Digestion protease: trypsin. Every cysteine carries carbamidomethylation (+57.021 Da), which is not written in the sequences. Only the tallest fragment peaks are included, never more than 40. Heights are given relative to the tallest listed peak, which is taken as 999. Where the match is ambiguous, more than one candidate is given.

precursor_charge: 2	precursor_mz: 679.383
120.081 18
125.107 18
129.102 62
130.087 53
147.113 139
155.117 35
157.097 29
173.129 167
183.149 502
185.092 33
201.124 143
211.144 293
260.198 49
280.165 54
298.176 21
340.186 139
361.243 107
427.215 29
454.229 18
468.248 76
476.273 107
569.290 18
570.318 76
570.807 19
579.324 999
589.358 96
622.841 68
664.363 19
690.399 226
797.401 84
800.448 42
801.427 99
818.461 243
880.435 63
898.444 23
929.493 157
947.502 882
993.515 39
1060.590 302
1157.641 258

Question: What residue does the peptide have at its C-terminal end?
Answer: Lysine [K].

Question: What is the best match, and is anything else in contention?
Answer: {"LSPLEQTLDTIK": "99%"}

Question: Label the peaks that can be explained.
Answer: y(1) = 147.113 | y(2) = 260.198 | y(3) = 361.243 | y(4) = 476.273 | y(5) = 589.358 | y(6) = 690.399 | y(7) = 818.461 | y(8) = 947.502 | y(9) = 1060.590 | y(10) = 1157.641 | y(10)++ = 579.324 | y(11)++ = 622.841 | b(2) = 201.124 | b(3) = 298.176 | y(1)-H2O = 129.102 | y(1)-NH3 = 130.087 | y(7)-H2O = 800.448 | y(7)-NH3 = 801.427 | y(8)-H2O = 929.493 | y(10)-H2O++ = 570.318 | y(10)-NH3++ = 570.807 | b(3)-H2O = 280.165 | a(2) = 173.129 | SP-CO internal = 157.097 | PL-CO internal = 183.149 | SP internal = 185.092 | PL internal = 211.144 | PLE internal = 340.186 | PLEQ internal = 468.248 | PLEQT internal = 569.290

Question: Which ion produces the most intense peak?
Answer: m/z 579.324 is y(10)++: the last 10 residues (PLEQTLDTIK), charge 2+.